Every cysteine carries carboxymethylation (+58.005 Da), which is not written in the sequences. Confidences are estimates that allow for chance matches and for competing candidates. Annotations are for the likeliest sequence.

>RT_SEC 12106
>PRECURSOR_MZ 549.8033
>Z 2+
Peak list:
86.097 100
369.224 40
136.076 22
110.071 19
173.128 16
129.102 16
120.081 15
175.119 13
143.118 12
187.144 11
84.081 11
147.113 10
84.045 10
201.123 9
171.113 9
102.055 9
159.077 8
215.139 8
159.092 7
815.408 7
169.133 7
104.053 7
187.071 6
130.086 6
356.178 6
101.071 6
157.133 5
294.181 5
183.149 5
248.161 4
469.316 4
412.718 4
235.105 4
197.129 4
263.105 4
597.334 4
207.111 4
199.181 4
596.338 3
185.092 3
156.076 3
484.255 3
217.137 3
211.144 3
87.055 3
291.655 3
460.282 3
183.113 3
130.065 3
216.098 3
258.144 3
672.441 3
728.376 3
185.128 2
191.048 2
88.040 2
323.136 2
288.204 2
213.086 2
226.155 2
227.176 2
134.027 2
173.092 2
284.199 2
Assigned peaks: 175.119 = y1 +R; 369.224 = y3 +PP; 484.255 = y4 +D; 597.334 = y5 +I; 728.376 = y6 +M; 815.408 = y7 +S; 171.113 = b2 +GL; 284.199 = b3 +I; 356.178 = y6-NH3++; 143.118 = a2; 173.128 = internal IS-CO; 183.113 = internal IS-H2O; 185.092 = internal DP-CO; 199.181 = internal LI-CO; 201.123 = internal IS; 213.086 = internal DP; 227.176 = internal LI; 86.097 = Imm-L/I; 88.040 = Imm-D; 104.053 = Imm-M
ID: GLISMIDPPR, likely; or GLLSMIDPPR, unlikely
The I/L forms fit the peaks equally well.

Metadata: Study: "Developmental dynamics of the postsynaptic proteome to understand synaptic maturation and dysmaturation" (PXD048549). Species listed for the study: Callithrix jacchus and Mus musculus. Sample conditions: health: normal; time: adult; extract: postsynaptic density fraction. The sample was digested using trypsin. Fragment spectra were generated by HCD and measured on Q Exactive HF-X.